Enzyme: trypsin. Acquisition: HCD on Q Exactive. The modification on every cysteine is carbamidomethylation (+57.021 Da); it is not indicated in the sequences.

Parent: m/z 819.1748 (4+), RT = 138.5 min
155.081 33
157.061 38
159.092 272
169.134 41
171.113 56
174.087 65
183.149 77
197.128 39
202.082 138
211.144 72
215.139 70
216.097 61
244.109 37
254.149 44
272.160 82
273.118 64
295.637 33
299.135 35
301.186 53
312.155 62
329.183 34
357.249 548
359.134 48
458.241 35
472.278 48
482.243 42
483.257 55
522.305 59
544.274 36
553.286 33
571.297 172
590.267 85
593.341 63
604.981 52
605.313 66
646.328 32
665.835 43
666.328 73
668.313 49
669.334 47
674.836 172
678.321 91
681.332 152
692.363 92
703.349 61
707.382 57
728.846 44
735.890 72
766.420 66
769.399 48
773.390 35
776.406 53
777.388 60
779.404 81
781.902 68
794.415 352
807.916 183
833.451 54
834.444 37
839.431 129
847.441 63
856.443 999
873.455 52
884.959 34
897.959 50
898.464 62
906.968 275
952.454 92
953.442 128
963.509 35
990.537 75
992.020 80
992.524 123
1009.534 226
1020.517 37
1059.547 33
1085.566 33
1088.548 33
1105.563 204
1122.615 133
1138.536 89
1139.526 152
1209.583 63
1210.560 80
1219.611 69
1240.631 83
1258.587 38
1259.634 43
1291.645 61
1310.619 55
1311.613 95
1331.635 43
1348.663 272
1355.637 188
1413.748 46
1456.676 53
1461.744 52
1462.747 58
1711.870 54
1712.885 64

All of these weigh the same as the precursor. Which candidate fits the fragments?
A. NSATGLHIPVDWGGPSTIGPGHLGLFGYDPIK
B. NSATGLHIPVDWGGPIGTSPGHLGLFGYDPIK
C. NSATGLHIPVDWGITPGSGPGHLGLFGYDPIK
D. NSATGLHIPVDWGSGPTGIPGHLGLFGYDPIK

NSATGLHIPVDWGITPGSGPGHLGLFGYDPIK, option C. A count of matched b and y ions gives 25 for A, 24 for B, 33 for C and 23 for D.

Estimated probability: 99%
Labelled peaks: 357.249 = y3+ +PIK | 472.278 = y4+ +D | 692.363 = y6+ +GY | 839.431 = y7+ +F | 1009.534 = y9+ +GL | 1122.615 = y10+ +L | 1413.748 = y13+ +PGH | 707.382 = y13++ | 735.890 = y14++ +G | 779.404 = y15++ +S | 807.916 = y16++ +G | 1711.870 = y17+ +P | 856.443 = y17++ | 571.297 = y17+++ | 906.968 = y18++ +T | 604.981 = y18+++ | 963.509 = y19++ +I | 992.020 = y20++ +G | 1240.631 = y24++ | 202.082 = b2+ +NS | 273.118 = b3+ +A | 544.274 = b6+ +TGL | 681.332 = b7+ +H | 794.415 = b8+ +I | 990.537 = b10+ +PV | 1105.563 = b11+ +D | 553.286 = b11++ | 1291.645 = b12+ +W | 646.328 = b12++ | 1348.663 = b13+ +G | 674.836 = b13++ | 1461.744 = b14+ +I | 781.902 = b15++ +T | 847.441 = y17-H2O++ | 897.959 = y18-H2O++ | 776.406 = b8-H2O+ | 777.388 = b8-NH3+ | 873.455 = b9-H2O+ | 1331.635 = b13-NH3+ | 665.835 = b13-H2O++ | 666.328 = b13-NH3++ | 773.390 = b15-NH3++ | 174.087 = a2+ | 766.420 = a8+ | 155.081 = int PG | 169.134 = int PV-CO | 171.113 = int GL | 183.149 = int IP-CO | 197.128 = int PV | 211.144 = int IP | 215.139 = int IT | 244.109 = int WG | 254.149 = int TGL-H2O | 272.160 = int TGL | 299.135 = int PGSG | 312.155 = int PVD | 359.134 = int DWG | 458.241 = int WGIT | 159.092 = immonium W | 605.313 = y18+++ 13C | 898.464 = y18-H2O++ 13C | 992.524 = y20++ 13C | 1462.747 = b14+ 13C | 1712.885 = y17+ 13C
Probable co-eluting peptide: SAGLTAWGNIADGMFK (2+, m/z 819.90): 216.097 = b3+ | 329.183 = b4+ | 482.243 = y4+ | 952.454 = y9+ | 1138.536 = y10+ | 1310.619 = y12+